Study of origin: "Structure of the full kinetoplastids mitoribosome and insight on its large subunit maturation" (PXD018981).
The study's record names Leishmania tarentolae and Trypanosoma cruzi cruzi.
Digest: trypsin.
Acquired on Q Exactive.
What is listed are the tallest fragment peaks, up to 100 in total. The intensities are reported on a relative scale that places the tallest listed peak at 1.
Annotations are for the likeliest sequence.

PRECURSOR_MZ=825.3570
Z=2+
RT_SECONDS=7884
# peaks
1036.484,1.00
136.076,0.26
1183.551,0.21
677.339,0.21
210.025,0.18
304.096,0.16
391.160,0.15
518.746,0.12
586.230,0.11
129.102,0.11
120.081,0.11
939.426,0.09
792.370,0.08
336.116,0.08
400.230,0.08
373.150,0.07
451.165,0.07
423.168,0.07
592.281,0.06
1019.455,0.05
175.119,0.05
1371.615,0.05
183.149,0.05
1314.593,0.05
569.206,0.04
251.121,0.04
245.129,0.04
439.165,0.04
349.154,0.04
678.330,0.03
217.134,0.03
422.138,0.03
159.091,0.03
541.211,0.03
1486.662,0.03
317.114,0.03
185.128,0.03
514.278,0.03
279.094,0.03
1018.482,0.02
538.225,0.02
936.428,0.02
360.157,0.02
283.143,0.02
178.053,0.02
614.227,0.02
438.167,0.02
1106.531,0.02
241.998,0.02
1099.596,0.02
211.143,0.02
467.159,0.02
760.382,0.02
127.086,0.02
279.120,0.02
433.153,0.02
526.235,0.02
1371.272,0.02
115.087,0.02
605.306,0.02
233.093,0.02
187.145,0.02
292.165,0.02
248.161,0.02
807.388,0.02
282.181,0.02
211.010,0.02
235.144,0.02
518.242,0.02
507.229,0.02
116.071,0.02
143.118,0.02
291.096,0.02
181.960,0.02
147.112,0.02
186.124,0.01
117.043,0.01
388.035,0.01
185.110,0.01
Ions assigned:
175.119 → y1
400.230 → y4
514.278 → y5
677.339 → y6
792.370 → y7
939.426 → y8
1036.484 → y9
518.746 → y9(2+)
1183.551 → y10
592.281 → y10(2+)
1314.593 → y11
1371.615 → y12
279.094 → b2
336.116 → b3
467.159 → b4
614.227 → b5
1018.482 → y9-H2O
1019.455 → y9-NH3
439.165 → a4
586.230 → a5
217.134 → int. FP-CO
245.129 → int. FP
304.096 → int. N(deam)GM
360.157 → int. PFD
451.165 → int. N(deam)GMF
120.081 → Imm-F
136.076 → Imm-Y
Hits:
1) YN(deam)GMFPFDYNGPAR, 98%
PTMs: deamidation on N2; Formula: C76H100N18O22S; Monoisotopic mass: 1648.6980 Da; Bond coverage: 10 of 13; Stretches of unproven order: Y1-N2, G11-A13